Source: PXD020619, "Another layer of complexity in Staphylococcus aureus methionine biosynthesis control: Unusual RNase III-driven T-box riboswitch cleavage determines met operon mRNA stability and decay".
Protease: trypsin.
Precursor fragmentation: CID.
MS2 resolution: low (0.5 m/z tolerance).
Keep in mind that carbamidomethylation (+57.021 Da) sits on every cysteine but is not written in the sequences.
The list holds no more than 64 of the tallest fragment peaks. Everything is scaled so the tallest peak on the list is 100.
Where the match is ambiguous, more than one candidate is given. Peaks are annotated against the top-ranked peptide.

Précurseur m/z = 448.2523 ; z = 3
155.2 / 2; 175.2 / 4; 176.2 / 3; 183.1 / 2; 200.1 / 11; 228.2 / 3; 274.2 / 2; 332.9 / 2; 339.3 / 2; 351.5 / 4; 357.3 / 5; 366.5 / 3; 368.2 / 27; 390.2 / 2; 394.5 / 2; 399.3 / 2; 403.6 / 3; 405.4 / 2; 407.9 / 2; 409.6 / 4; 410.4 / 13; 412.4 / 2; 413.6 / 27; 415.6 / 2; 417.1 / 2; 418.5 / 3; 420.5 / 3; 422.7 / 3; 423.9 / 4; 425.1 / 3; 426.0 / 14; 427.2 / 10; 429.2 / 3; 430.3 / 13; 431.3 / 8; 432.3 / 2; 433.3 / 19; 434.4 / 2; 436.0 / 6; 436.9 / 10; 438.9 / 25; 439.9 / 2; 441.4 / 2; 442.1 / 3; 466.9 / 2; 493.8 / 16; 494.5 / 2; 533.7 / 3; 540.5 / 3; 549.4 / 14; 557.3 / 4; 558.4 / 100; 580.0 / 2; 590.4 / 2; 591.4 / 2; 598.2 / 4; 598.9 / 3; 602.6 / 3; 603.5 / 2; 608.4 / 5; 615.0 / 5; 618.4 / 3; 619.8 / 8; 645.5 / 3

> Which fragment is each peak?
351.5 → y2+
368.2 → y6++
426.0 → y7++
558.4 → y9++
410.4 → y10+++
228.2 → b2+
357.3 → b3+
608.4 → b5+
549.4 → y9-H2O++

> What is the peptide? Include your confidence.
NIEK[Label:13C(6)15N(2)]DAALER[Label:13C(6)15N(4)]R[Label:13C(6)15N(4)]
Confidence in the match: 99%
Competing matches: -

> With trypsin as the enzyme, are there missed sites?
Zero missed sites.

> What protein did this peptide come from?
ATP-dependent Clp protease ATP-binding subunit ClpC (clpC, Q99W78), residues 323 to 333.

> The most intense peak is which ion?
m/z 558.4: y9++, the last 9 residues (EKDAALERR), charge 2+.